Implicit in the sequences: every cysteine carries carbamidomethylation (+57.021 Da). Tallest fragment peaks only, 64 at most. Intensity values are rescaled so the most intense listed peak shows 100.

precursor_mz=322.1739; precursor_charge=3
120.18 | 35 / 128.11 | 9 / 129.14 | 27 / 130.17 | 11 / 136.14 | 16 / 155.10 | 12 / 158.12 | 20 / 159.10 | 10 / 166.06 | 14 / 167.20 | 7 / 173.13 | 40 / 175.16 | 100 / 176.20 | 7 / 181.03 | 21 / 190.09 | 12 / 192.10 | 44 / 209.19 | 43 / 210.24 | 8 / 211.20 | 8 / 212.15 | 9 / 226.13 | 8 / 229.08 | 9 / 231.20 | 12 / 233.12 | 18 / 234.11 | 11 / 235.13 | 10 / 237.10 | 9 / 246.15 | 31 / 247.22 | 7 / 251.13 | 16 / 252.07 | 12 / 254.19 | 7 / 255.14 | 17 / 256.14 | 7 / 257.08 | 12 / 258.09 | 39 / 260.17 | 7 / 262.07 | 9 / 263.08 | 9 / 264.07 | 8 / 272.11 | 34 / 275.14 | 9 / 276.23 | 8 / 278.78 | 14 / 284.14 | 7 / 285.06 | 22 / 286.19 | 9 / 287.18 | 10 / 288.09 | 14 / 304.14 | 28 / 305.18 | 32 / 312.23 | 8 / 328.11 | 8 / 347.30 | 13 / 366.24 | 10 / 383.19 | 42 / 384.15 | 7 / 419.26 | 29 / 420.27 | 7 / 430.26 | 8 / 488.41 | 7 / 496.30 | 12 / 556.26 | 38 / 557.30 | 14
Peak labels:
y1: 175.16
y3: 419.26
y4: 556.26
y4 2+: 278.78
y6 2+: 383.19
a2: 173.13
y2 or b3: 272.11
y5 2+ or b6 2+: 347.30
immonium F: 120.18
y3 isotope: 420.27
y4 isotope: 557.30
First choice: TVAHHFPR
Reliability: almost certain
Molecular formula: C44H65N15O10 | Precursor mass error: -4.2 ppm | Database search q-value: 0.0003 | Precursor neutral mass: 963.500 Da

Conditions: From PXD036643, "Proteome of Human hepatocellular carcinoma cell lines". Sample origin: Homo sapiens. The proteins were cleaved with trypsin. Setup: Q Exactive HF, HCD. Fragments were measured at unit resolution, so match them within 0.5 m/z.